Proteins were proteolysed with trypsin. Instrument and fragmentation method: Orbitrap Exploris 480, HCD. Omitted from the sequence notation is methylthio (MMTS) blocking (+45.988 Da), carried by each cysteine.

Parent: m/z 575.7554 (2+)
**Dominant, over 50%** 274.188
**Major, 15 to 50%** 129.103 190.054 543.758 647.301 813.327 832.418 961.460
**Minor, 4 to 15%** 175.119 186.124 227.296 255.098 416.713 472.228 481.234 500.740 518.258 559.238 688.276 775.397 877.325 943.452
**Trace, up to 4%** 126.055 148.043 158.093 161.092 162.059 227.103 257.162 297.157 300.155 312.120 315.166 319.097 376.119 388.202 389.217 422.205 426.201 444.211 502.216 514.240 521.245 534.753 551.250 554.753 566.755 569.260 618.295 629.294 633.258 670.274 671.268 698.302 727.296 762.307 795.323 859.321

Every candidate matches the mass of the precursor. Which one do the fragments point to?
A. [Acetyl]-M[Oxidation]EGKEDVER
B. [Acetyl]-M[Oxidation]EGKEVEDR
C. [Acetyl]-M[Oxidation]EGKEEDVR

Answer: C

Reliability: 99%
Labelled peaks: y1-NH3 (158.093), a1 (162.059), y1 (175.119), GK internal (186.124), b1 (190.054), b2-CH4SO (255.098), y2-NH3 (257.162), y2 (274.188), EGK-H2O internal (297.157), b3-CH4SO (312.120), EGK internal (315.166), b2 (319.097), b3 (376.119), y6 2+ (388.202), y3 (389.217), y7 2+ (416.713), EGKE internal (444.211), y8-H2O 2+ (472.228), y8 2+ (481.234), KEED internal (502.216), y4 (518.258), precursor-CH4SO 2+ (543.758), precursor-H2O 2+ (566.755), b5-CH4SO (569.260), y5-H2O (629.294), b5 (633.258), y5 (647.301), b6-CH4SO (698.302), b6 (762.307), y6 (775.397), b7-CH4SO (813.327), y7 (832.418), b7-H2O (859.321), b7 (877.325), y8-H2O (943.452), y8 (961.460)